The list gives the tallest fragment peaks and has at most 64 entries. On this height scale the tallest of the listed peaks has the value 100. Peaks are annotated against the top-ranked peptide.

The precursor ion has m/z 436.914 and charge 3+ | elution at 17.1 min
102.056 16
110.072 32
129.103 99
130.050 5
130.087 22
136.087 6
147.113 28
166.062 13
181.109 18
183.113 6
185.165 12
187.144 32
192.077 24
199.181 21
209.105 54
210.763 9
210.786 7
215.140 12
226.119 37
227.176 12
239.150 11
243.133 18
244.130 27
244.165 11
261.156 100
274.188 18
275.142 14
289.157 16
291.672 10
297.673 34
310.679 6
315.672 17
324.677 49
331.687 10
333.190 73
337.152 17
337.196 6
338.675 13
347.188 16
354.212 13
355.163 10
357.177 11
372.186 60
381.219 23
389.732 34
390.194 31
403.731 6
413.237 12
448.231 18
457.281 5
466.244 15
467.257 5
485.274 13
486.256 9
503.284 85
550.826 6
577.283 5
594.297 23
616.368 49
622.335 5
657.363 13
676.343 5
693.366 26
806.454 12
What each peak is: 102.056 -> immonium E, 110.072 -> immonium H, 129.103 -> y1-H2O, 130.087 -> y1-NH3, 147.113 -> y1, 181.109 -> a2, 199.181 -> int(II-CO), 209.105 -> b2, 215.140 -> int(IE-CO), 227.176 -> int(II), 243.133 -> int(IE), 244.130 -> y2-NH3, 261.156 -> y2, 337.196 -> b3, 338.675 -> b6-NH3²⁺, 347.188 -> b6²⁺, 357.177 -> int(EQV), 372.186 -> y3-H2O, 390.194 -> y3, 403.731 -> b7²⁺, 413.237 -> y10³⁺, 448.231 -> b4-H2O, 466.244 -> b4, 485.274 -> y4-H2O, 486.256 -> y4-NH3, 503.284 -> y4, 550.826 -> y9²⁺, 577.283 -> b5-NH3, 594.297 -> b5, 616.368 -> y5, 676.343 -> b6-NH3, 693.366 -> b6, 806.454 -> b7
Putative IDs: {"AHKEQVIIENK": 0.99}
Modifications: none; Chemical formula: C57H97N17O18; Calculated monoisotopic mass: 1307.7197 Da; Backbone bonds with an ion: 10 of 10; Residues the ladder does not order: none

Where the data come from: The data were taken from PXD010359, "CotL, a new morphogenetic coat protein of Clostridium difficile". This sample is of Clostridioides difficile 630 origin. The proteins had been digested by trypsin. These are HCD spectra acquired on Q Exactive HF.